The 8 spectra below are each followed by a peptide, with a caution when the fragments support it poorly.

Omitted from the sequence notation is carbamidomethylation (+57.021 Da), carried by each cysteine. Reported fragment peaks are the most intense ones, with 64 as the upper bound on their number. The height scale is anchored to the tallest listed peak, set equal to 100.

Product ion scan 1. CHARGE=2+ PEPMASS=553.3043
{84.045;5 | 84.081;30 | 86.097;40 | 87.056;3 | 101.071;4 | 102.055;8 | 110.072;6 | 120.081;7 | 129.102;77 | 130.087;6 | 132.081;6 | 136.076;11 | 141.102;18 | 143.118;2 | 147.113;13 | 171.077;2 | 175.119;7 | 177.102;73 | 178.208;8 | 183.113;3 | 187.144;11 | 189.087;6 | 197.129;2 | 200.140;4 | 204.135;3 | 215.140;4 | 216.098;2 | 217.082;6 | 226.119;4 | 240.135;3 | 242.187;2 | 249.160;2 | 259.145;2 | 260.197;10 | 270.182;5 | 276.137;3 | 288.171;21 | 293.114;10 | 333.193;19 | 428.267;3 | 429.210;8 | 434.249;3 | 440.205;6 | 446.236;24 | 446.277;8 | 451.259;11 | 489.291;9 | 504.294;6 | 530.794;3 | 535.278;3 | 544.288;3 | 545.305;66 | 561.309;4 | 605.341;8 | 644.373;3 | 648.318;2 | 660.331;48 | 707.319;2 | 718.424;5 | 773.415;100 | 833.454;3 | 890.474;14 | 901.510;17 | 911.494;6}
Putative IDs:
1) (+42.01)-NKIFDLNAK with an M+1 precursor (prob. 55%)
2) (+42.01)-NKIFDLN(+0.98)AK (prob. 30%)
3) something unlisted (prob. 15%)
Deamidation and a 13C precursor both add about 1 Da.
Marked peaks under the best match: 84.081 (Imm-K-NH3), 86.097 (Imm-L/I), 87.056 (Imm-N), 120.081 (Imm-F), 129.102 (y1-H2O), 130.087 (y1-NH3), 147.113 (y1), 200.140 (y2-H2O), 428.267 (y4-NH3), 544.288 (parent-NH3^2+), 545.305 (b4), 660.331 (b5), 773.415 (b6)

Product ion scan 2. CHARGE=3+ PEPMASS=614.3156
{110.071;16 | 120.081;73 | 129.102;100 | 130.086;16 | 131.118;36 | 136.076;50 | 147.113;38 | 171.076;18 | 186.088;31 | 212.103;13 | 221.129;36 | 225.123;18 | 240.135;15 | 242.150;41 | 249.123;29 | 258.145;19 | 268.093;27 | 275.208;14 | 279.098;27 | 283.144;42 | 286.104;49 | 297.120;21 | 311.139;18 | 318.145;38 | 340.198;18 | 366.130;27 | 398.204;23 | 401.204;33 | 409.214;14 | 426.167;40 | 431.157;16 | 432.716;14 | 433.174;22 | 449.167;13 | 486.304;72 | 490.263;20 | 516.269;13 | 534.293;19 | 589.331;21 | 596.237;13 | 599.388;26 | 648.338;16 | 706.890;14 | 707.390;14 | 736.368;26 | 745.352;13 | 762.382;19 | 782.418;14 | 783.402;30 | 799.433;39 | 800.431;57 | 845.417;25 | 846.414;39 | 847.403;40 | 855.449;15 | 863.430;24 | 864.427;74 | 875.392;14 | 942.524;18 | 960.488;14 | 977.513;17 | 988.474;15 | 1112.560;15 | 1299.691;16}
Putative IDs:
1) KEYINNTIQM(+15.99)VNTQK with an M+1 precursor (prob. 99%)
Marked peaks: 129.102 (y1-H2O), 130.086 (y1-NH3), 136.076 (Imm-Y), 147.113 (y1), 240.135 (b2-H2O), 258.145 (b2), 432.716 (y7^2+), 490.263 (y4), 534.293 (b4), 589.331 (y5), 648.338 (b5), 736.368 (y6), 745.352 (b6-NH3), 762.382 (b6), 800.431 (y7-CH4SO), 845.417 (b7-H2O), 846.414 (b7-H2O M+1), 847.403 (b7-H2O M+2), 863.430 (b7), 864.427 (y7), 960.488 (y8-NH3), 977.513 (y8)

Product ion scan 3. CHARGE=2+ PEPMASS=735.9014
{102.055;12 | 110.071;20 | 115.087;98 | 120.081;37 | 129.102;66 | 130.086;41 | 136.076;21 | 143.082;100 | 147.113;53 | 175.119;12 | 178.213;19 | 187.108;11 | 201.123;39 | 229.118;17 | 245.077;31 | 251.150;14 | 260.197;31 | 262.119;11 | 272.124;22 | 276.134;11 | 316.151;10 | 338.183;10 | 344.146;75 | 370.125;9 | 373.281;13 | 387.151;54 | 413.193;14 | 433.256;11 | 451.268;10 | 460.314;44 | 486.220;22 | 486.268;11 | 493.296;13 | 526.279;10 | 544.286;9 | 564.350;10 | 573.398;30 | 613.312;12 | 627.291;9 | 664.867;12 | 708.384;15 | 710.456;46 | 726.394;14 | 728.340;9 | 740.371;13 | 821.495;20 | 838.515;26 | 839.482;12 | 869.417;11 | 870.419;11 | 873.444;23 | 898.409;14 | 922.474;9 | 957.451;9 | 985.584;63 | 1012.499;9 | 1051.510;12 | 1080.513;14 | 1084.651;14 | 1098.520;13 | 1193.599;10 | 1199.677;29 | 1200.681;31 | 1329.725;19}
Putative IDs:
1) (+42.01)-VEDVFQHLSLLK with an M+1 precursor (prob. 99%)
Marked peaks: 102.055 (Imm-E), 110.071 (Imm-H), 120.081 (Imm-F), 129.102 (y1-H2O), 130.086 (y1-NH3), 147.113 (y1), 260.197 (y2), 338.183 (int HLS), 344.146 (int EDV), 373.281 (y3), 413.193 (int FQH), 451.268 (int HLSL), 460.314 (y4), 493.296 (y8^2+), 526.279 (int FQHL), 573.398 (y5), 664.867 (y11^2+), 710.456 (y6), 726.394 (parent-H2O^2+), 821.495 (y7-NH3), 838.515 (y7), 985.584 (y8), 1084.651 (y9), 1199.677 (y10), 1200.681 (y10 M+1)

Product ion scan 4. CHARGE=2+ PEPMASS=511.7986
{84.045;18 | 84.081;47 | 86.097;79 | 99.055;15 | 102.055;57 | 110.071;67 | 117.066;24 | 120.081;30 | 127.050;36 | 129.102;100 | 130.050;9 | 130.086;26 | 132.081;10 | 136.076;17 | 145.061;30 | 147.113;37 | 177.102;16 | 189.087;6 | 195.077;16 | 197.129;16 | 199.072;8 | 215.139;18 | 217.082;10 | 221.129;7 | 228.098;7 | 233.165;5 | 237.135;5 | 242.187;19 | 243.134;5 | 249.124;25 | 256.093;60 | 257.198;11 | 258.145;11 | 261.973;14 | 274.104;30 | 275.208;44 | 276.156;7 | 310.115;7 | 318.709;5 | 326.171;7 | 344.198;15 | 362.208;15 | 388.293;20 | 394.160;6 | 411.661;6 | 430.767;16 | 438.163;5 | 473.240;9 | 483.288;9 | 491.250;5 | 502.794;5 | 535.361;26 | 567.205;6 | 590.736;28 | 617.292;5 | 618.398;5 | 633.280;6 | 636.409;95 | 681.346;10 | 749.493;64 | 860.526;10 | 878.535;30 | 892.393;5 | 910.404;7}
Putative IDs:
1) N(+0.98)GTLTFKIK (prob. 95%)
Marked peaks: 84.081 (Imm-K-NH3), 86.097 (Imm-L/I), 120.081 (Imm-F), 129.102 (y1-H2O), 130.086 (y1-NH3), 145.061 (a2), 147.113 (y1), 242.187 (y2-H2O), 256.093 (b3-H2O), 274.104 (b3), 318.709 (y5^2+), 344.198 (int LTF-H2O), 362.208 (int LTF), 388.293 (y3), 502.794 (parent-H2O^2+), 535.361 (y4), 617.292 (b6-H2O), 618.398 (y5-H2O), 636.409 (y5), 749.493 (y6)

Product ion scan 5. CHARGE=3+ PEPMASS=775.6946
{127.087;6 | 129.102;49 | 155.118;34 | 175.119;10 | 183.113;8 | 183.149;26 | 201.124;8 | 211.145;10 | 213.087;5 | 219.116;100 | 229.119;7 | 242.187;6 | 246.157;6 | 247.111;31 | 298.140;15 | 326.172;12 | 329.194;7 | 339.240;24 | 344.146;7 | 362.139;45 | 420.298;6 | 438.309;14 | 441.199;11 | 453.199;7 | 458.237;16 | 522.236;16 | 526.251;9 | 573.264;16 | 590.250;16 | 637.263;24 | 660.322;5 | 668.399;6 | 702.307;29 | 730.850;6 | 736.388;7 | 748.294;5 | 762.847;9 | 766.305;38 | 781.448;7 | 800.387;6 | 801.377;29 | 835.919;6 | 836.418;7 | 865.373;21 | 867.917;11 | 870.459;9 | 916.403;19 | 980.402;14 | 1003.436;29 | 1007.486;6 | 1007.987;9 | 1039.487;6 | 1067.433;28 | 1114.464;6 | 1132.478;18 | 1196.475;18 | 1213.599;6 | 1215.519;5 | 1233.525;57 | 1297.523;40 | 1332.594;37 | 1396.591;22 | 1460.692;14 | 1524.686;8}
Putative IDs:
1) M(+15.99)VDLDPIKVTESDVEDEM(+15.99)AR with an M+1 precursor (prob. 99%)
Marked peaks: 175.119 (y1), 183.113 (b2-CH4SO), 183.149 (int PI-CO), 201.124 (int VT), 211.145 (int PI), 213.087 (int DP), 219.116 (a2), 229.119 (int DL), 242.187 (int IK), 246.157 (y2), 247.111 (b2), 298.140 (b3-CH4SO), 326.172 (int LDP), 329.194 (y3-CH4SO), 339.240 (int PIK), 344.146 (int DLD), 362.139 (b3), 438.309 (int PIKV), 441.199 (int DLDP), 458.237 (y4-CH4SO), 522.236 (y4), 526.251 (b5-CH4SO), 573.264 (y5-CH4SO), 590.250 (b5), 637.263 (y5), 668.399 (int PIKVTE), 702.307 (y6-CH4SO), 730.850 (y13-CH4SO^2+), 736.388 (b7-CH4SO), 748.294 (y6-H2O), 762.847 (y13^2+), 766.305 (y6), 800.387 (b7), 801.377 (y7-CH4SO), 835.919 (y15-CH4SO^2+), 836.418 (y15-CH4SO^2+ M+1), 865.373 (y7), 867.917 (y15^2+), 916.403 (y8-CH4SO), 980.402 (y8), 1003.436 (y9-CH4SO), 1007.486 (y18-CH4SO^2+), 1007.987 (y18-CH4SO^2+ M+1), 1039.487 (y18^2+), 1067.433 (y9), 1132.478 (y10-CH4SO), 1196.475 (y10), 1233.525 (y11-CH4SO), 1297.523 (y11), 1332.594 (y12-CH4SO), 1396.591 (y12), 1460.692 (y13-CH4SO), 1524.686 (y13)

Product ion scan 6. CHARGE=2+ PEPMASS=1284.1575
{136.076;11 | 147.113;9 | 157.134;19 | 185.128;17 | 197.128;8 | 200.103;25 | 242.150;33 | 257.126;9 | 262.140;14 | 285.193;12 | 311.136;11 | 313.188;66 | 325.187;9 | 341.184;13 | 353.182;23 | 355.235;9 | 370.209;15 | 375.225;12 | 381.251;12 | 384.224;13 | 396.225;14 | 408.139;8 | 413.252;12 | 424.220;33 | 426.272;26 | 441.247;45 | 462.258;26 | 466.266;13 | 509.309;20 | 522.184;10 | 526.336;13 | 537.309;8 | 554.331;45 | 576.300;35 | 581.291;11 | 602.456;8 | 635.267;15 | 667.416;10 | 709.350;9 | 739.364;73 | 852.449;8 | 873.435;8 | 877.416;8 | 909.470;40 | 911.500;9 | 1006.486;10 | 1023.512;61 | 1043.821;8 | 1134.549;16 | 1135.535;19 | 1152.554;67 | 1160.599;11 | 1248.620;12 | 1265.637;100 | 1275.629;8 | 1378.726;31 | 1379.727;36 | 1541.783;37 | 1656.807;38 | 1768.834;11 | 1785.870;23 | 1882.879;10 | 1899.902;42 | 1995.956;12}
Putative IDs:
1) ALQAGILNEDYIIENGIYNSLDK with an M+1 precursor (prob. 90%)
Marked peaks: 136.076 (Imm-Y), 147.113 (y1), 157.134 (a2), 185.128 (b2), 200.103 (int QA), 242.150 (int LQ), 257.126 (int QAG), 262.140 (y2), 285.193 (a3), 313.188 (b3), 355.235 (int AGIL), 370.209 (int LQAG), 375.225 (y3), 384.224 (b4), 408.139 (int EDY), 413.252 (a5), 424.220 (b5-NH3), 441.247 (b5), 462.258 (y4), 522.184 (int NEDY), 526.336 (a6), 537.309 (b6-NH3), 554.331 (b6), 576.300 (y5), 667.416 (b7), 739.364 (y6), 852.449 (y7), 909.470 (y8), 1006.486 (y9-NH3), 1023.512 (y9), 1134.549 (y10-H2O), 1135.535 (y10-NH3), 1152.554 (y10), 1248.620 (y11-NH3), 1265.637 (y11), 1378.726 (y12), 1379.727 (y12 M+1), 1541.783 (y13), 1656.807 (y14), 1768.834 (y15-NH3), 1785.870 (y15), 1882.879 (y16-NH3), 1899.902 (y16), 1995.956 (y17-NH3)

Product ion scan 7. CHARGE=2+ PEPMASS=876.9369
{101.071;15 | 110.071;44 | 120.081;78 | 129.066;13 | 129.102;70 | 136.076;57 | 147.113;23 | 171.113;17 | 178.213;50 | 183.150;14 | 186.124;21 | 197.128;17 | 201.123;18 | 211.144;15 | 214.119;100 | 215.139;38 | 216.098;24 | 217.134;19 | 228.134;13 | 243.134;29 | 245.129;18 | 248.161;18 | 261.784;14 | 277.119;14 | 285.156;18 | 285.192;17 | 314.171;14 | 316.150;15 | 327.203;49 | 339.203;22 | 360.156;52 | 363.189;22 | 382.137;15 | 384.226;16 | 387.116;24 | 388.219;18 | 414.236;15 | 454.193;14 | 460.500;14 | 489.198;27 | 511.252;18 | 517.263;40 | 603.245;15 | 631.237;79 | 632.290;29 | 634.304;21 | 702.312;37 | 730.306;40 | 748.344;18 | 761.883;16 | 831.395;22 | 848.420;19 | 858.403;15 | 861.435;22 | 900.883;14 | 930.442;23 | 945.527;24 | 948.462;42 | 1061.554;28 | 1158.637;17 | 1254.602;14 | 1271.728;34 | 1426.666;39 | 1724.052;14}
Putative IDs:
1) (+42.01)-GILSDYLSLNGDVDTK with an M+1 precursor (prob. 99%)
Marked peaks: 129.102 (y1-H2O), 136.076 (Imm-Y), 147.113 (y1), 248.161 (y2), 363.189 (y3), 634.304 (y6), 748.344 (y7), 861.435 (y8), 930.442 (y9-H2O), 948.462 (y9), 1061.554 (y10), 1426.666 (y13)

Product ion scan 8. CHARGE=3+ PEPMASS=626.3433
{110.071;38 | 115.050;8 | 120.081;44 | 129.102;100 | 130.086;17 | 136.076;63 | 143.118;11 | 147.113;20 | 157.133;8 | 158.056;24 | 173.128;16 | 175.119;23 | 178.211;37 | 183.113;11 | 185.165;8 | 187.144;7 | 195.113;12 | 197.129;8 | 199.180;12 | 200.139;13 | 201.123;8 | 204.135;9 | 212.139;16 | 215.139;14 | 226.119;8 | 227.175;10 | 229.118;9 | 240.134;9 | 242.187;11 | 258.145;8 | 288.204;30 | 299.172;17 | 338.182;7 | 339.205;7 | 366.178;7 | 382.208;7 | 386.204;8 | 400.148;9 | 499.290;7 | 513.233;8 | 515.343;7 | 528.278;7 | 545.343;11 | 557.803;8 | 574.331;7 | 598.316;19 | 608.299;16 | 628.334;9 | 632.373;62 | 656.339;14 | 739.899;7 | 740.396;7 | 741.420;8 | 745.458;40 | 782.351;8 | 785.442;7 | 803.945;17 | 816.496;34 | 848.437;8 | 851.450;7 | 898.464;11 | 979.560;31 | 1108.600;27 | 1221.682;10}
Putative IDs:
1) (+42.01)-N(+0.98)IKEQIEYALSKEIR (prob. 75%)
2) (+42.01)-NIKEQIEYALSKEIR with an M+1 precursor (prob. 10%)
Deamidation and a 13C precursor both add about 1 Da.
Marked peaks under the best match: 136.076 (Imm-Y), 175.119 (y1), 288.204 (y2), 386.204 (int KEQ), 499.290 (int IKEQ), 545.343 (y4), 632.373 (y5), 739.899 (y12^2+), 740.396 (y12^2+ M+1), 745.458 (y6), 803.945 (y13^2+), 816.496 (y7), 979.560 (y8), 1108.600 (y9), 1221.682 (y10)

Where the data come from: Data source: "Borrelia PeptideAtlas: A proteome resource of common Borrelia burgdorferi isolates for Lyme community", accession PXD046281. The sample was sourced from Borreliella burgdorferi. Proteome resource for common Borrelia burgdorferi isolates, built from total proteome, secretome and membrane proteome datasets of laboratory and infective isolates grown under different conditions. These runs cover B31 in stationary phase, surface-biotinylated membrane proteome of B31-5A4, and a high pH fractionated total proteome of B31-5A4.